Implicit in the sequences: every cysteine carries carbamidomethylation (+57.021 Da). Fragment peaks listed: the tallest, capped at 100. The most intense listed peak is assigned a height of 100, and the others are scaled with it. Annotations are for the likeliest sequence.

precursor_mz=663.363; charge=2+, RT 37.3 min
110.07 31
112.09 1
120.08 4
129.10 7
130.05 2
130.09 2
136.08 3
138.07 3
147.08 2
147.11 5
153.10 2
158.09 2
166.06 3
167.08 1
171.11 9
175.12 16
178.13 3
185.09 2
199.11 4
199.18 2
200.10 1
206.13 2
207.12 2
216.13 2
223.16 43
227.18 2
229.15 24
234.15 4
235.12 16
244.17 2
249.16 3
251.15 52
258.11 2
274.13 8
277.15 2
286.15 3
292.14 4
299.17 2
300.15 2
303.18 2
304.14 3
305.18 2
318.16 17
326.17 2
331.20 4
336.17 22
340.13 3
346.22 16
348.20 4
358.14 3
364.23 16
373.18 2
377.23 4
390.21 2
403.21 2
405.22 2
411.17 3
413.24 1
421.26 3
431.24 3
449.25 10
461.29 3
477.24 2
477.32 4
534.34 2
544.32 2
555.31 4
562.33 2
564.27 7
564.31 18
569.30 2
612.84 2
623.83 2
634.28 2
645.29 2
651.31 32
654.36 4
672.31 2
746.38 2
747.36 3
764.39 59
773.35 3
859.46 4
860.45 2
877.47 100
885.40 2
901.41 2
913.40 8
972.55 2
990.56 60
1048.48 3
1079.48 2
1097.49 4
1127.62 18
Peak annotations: 175.12 y1 +R; 303.18 y2 +Q; 390.21 y3 +S; 477.24 y4 +S; 564.27 y5 +S; 651.31 y6 +S; 764.39 y7 +L; 877.47 y8 +I; 990.56 y9 +L; 1127.62 y10 +H; 564.31 y10^2; 612.84 y11^2 +P; 199.11 b2 +TP; 336.17 b3 +H; 449.25 b4 +L; 562.33 b5 +I; 158.09 y1-NH3; 286.15 y2-NH3; 373.18 y3-NH3; 634.28 y6-NH3; 746.38 y7-H2O; 747.36 y7-NH3; 859.46 y8-H2O; 860.45 y8-NH3; 972.55 y9-H2O; 555.31 y10-H2O^2; 318.16 b3-H2O; 431.24 b4-H2O; 544.32 b5-H2O; 171.11 a2; 421.26 a4; 534.34 a5; 654.36 p-H2O^2; 199.18 LI-CO internal; 207.12 PH-CO internal; 223.16 HL-CO internal; 227.18 LI internal; 235.12 PH internal; 251.15 HL internal; 348.20 PHL internal; 364.23 HLI internal; 461.29 PHLI internal; 477.32 HLIL internal; 110.07 H immonium; 112.09 R-NH3 immonium
Peptide call: TPHLILSSSSQR
How sure: 99%
Modifications: none; Molecular formula: C56H96N18O19; Calculated monoisotopic mass: 1324.7099 Da; Explained intensity: 78%; Bonds covered: 11 of 11; Source protein: Leucine-rich glioma-inactivated protein 1 (LGI1, O95970); Protein positions: 396-407; Species: Homo sapiens

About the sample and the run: In terms of species, the sample is from Homo sapiens. Protease: trypsin. The peptide ions were fragmented by HCD.